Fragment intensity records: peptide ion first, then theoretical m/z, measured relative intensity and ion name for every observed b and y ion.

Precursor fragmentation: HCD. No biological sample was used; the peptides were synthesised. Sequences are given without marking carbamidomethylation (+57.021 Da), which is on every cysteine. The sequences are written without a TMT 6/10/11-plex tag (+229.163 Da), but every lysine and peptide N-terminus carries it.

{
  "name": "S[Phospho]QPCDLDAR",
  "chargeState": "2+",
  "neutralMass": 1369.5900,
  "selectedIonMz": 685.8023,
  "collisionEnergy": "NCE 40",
  "peaks": {"175.119": [24, "y(1)"], "246.156": [100, "y(2)"], "361.183": [3, "y(3)"], "397.169": [6, "b(1)"], "423.692": [2, "y(7)++"], "474.267": [18, "y(4)"], "525.227": [2, "b(2)"], "589.294": [2, "y(5)"], "749.325": [2, "y(6)"], "846.377": [13, "y(7)"], "897.338": [3, "b(5)"], "974.436": [2, "y(8)"], "1010.422": [1, "b(6)"], "1125.448": [2, "b(7)"]}
}

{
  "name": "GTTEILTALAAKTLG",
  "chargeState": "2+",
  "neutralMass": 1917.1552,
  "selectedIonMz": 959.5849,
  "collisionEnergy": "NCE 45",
  "peaks": {"287.192": [18, "b(1)"], "388.239": [17, "b(2)"], "489.287": [20, "b(3)"], "618.330": [100, "b(4)"], "647.429": [9, "y(4)"], "718.466": [8, "y(5)"], "731.414": [43, "b(5)"], "789.503": [7, "y(6)"], "816.493": [5, "y(14)++"], "844.498": [27, "b(6)"], "902.587": [5, "y(7)"], "945.545": [17, "b(7)"], "1016.583": [12, "b(8)"], "1074.672": [2, "y(9)"], "1129.667": [6, "b(9)"], "1200.704": [5, "b(10)"]}
}

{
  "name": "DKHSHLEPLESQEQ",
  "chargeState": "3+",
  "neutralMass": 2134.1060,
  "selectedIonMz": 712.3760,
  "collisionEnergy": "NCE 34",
  "peaks": {"147.076": [25, "y(1)"], "276.119": [4, "y(2)"], "345.197": [10, "b(1)"], "420.261": [3, "b(3)++"], "463.777": [7, "b(4)++"], "532.306": [43, "b(5)++"], "588.848": [30, "b(6)++"], "653.369": [100, "b(7)++"], "701.896": [13, "b(8)++"], "758.438": [13, "b(9)++"], "822.959": [15, "b(10)++"], "830.389": [1, "y(7)"], "839.514": [3, "b(3)"], "866.475": [4, "b(11)++"], "926.546": [3, "b(4)"], "930.504": [5, "b(12)++"], "995.026": [2, "b(13)++"], "1063.605": [3, "b(5)"], "1176.689": [2, "b(6)"], "1305.732": [5, "b(7)"]}
}

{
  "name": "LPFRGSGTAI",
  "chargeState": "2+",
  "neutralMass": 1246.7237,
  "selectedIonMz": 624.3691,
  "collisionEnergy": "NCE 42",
  "peaks": {"132.102": [17, "y(1)"], "203.139": [17, "y(2)"], "304.187": [1, "y(3)"], "343.254": [100, "b(1)"], "400.753": [4, "b(5)++"], "440.307": [4, "b(2)"], "444.269": [2, "b(6)++"], "472.779": [6, "b(7)++"], "523.303": [9, "b(8)++"], "558.822": [9, "b(9)++"], "587.375": [24, "b(3)"], "661.363": [4, "y(7)"], "808.431": [4, "y(8)"], "905.484": [83, "y(9)"], "944.552": [1, "b(7)"], "1045.599": [3, "b(8)"]}
}

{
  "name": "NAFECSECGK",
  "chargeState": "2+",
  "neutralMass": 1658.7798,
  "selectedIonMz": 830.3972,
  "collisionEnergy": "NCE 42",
  "peaks": {"344.213": [100, "b(1)"], "376.276": [69, "y(1)"], "415.250": [65, "b(2)"], "433.297": [29, "y(2)"], "562.319": [28, "b(3)"], "593.328": [25, "y(3)"], "691.361": [21, "b(4)"], "722.370": [7, "y(4)"], "809.402": [9, "y(5)"], "851.392": [7, "b(5)"], "938.424": [4, "b(6)"], "969.433": [7, "y(6)"], "1067.467": [4, "b(7)"], "1098.476": [3, "y(7)"], "1227.497": [2, "b(8)"], "1245.544": [2, "y(8)"], "1316.581": [3, "y(9)"]}
}